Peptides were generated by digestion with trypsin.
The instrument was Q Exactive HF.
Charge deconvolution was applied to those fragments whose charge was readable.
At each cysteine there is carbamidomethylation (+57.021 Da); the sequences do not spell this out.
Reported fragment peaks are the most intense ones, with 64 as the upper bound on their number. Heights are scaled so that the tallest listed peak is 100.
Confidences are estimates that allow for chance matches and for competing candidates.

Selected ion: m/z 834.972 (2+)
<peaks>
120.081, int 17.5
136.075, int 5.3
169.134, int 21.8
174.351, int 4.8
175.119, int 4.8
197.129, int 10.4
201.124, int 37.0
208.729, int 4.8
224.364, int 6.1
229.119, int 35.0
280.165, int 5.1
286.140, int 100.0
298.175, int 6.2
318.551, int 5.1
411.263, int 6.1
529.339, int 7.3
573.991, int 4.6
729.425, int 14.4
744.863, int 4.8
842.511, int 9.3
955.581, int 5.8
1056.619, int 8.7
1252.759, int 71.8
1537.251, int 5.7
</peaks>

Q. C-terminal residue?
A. Arginine, R.

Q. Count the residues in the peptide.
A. The peptide has 16 residues.

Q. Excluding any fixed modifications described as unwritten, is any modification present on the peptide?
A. No reportable modification.

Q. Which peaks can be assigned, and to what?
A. 286.140 b(3)+ | 1252.759 y(12)+ | 201.124 a(2)+ | 229.119 b(2)+ | 169.134 int. PV-CO | 729.425 y(7)+ | 197.129 int. PV | 842.511 y(8)+ | 529.339 y(5)+ | 298.175 int. PVT | 411.263 int. PVTL | 955.581 y(9)+ | 280.165 int. PVT-H2O | 175.119 y(1)+

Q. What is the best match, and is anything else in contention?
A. DLGMPVTLIAEAVLAR, probability 99%

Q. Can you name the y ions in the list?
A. y1, y5, y7, y8, y9 and y12.

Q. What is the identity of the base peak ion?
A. Peak at m/z 286.140, assigned b(3)+: the first 3 residues (DLG), charge 1+.

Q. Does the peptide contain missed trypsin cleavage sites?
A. The peptide contains none.